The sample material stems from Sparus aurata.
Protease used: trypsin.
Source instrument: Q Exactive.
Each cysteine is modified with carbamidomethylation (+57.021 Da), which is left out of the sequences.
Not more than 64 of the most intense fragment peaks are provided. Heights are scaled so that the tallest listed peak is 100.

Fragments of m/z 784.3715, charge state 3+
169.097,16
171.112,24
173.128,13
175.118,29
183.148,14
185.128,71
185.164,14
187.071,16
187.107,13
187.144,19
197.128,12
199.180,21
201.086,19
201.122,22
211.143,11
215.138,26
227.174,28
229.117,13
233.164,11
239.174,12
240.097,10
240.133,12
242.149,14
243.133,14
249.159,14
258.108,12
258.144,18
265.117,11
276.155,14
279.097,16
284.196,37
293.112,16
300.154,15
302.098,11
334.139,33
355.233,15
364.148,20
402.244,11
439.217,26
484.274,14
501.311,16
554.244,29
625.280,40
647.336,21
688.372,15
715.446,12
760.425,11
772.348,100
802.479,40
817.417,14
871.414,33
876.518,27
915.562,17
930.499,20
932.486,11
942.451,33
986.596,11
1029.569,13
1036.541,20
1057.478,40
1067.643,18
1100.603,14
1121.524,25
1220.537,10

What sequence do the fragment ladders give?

The 3+ precursor at m/z 784.3715 corresponds to a neutral mass of 2350.093 Da.

y series from the C-terminal end, starting value H2O + H+ (19.018):
y2 276.155: +257.137 = possibly E + K, or R + T (order not shown)
y3 439.217: +163.062 = Y
y4 554.244: +115.027 = D
y5 625.280: +71.036 = A
y6 772.348: +147.068 = F
y7 871.414: +99.066 = V
y8 942.451: +71.037 = A
y9 1057.478: +115.027 = D
y10 1220.537: +163.059 = Y
Delta mass, final y ion to intact peptide (MH+): 1130.56 = unidentified residues

From the N-terminus, the b series, with one proton (1.007) as its origin:
b2 185.128: +184.121 = possibly A + L/I (order not shown)
b3 284.196: +99.068 = V
b4 355.233: +71.037 = A
b5 484.274: +129.041 = E
b6 647.336: +163.062 = Y
b7 760.425: +113.089 = L/I

From b 760.425, y 1220.537 and the neutral mass: 371.15 = unidentified residues

What the steps support is <gap 184.121>VAEYL<gap 371.15>YDAVFADY<gap 257.137>; they leave the rest open. Read L as L or I.

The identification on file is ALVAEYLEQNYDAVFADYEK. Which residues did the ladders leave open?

AL accounts for the 184.121 gap (calc. 184.121).
EQN accounts for the 371.15 gap (calc. 371.144).
EK accounts for the 257.137 gap (calc. 257.138).
Whole peptide: calculated 2350.101 Da, measured 2350.093.

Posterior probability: 99%
Peak identities: 276.155 y2; 439.217 y3; 554.244 y4; 625.280 y5; 772.348 y6; 871.414 y7; 942.451 y8; 1057.478 y9; 1220.537 y10; 185.128 b2; 284.196 b3; 355.233 b4; 484.274 b5; 647.336 b6; 760.425 b7; 258.144 y2-H2O; 300.154 internal-VAE; 334.139 internal-FAD; 364.148 internal-AEY